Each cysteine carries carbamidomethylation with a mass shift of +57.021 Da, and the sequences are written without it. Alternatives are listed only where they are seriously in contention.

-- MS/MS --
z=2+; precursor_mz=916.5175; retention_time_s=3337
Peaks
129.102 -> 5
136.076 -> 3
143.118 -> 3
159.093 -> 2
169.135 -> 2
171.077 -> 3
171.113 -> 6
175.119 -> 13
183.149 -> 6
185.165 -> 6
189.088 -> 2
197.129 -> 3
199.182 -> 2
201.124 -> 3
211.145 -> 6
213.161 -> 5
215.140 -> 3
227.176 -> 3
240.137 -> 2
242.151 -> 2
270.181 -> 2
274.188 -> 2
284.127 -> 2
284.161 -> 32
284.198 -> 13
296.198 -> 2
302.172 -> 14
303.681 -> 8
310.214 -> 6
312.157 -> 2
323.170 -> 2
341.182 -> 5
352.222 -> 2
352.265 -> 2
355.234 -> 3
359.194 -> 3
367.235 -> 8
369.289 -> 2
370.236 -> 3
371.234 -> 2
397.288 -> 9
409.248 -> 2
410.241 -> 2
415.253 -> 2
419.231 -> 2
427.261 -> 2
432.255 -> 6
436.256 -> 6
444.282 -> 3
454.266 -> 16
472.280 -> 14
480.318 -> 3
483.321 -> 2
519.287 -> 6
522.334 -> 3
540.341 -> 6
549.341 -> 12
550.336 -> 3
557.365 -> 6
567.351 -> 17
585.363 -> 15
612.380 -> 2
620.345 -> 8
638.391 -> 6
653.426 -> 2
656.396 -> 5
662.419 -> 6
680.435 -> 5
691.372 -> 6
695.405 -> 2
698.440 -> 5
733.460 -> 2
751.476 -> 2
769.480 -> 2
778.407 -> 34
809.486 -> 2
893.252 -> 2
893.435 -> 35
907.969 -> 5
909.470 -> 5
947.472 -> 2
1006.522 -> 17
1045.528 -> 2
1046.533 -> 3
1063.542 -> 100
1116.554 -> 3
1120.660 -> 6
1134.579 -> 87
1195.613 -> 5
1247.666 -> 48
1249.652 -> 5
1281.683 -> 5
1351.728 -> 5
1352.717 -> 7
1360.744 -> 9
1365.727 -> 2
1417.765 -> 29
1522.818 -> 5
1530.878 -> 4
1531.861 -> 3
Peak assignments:
  143.118 LG-CO internal
  171.077 b2-H2O
  171.113 LG internal
  175.119 y1
  189.088 b2
  197.129 TL-H2O internal
  199.182 LL-CO internal
  201.124 TV internal
  215.140 TL internal
  227.176 LL internal
  242.151 LAG internal
  274.188 y2
  284.161 b3-H2O
  284.198 LLG internal
  302.172 b3
  355.234 GLLA internal
  415.253 b4
  432.255 y4
  444.282 a5
  454.266 b5-H2O
  472.280 b5
  519.287 y5
  557.365 a6
  567.351 b6-H2O
  585.363 b6
  620.345 y6
  680.435 b7-H2O
  691.372 y7
  698.440 b7
  751.476 b8-H2O
  769.480 b8
  778.407 y8
  893.435 y9
  1006.522 y10
  1045.528 y11-H2O
  1046.533 y11-H2O isotope
  1063.542 y11
  1116.554 y12-H2O
  1134.579 y12
  1247.666 y13
  1360.744 y14
  1417.765 y15
Putative IDs:
1) STLLGLLAGLDSATSGTVR (confidence 99%)
Formula: C78H138N22O28
Share of listed intensity explained: 72%
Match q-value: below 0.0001

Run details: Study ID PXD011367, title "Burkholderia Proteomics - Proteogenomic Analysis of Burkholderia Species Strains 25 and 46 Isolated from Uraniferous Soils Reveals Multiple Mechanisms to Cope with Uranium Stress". Organism(s): Burkholderia sp. H5.7(2011). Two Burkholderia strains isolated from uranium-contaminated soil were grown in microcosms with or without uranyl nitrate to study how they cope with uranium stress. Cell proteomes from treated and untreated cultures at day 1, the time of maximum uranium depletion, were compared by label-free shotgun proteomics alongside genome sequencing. Experimental condition: strain: SRS-46; genome: SAMN08567954; material: cells; treatment: untreated (no uranium); dose: 0 µM uranium; time: 1 day; medium: 4 M medium with 0.04% yeast extract. enzyme=trypsin. The data come from Q Exactive.